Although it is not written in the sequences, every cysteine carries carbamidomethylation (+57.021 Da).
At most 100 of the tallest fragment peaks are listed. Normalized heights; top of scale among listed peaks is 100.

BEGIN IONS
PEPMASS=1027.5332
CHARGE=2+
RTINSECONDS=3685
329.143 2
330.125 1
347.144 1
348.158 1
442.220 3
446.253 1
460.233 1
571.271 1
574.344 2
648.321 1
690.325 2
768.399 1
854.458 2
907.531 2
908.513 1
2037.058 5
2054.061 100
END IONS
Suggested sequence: SGTTLETLTNESFVKDALK 90%
Formula: C89H148N22O33; Calculated mass: 2053.0579 Da; Mass error: -3.0 ppm; Matched intensity: 91%; Neutral mass: 2053.052 Da
Explained peaks: b4-H2O = 329.143, b5-H2O = 442.220, y4 = 446.253, b5 = 460.233, b6-H2O = 571.271, y5 = 574.344, b7 = 690.325, y15²⁺ = 854.458, y8 = 907.531, parent = 2054.061

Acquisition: Protease used: trypsin.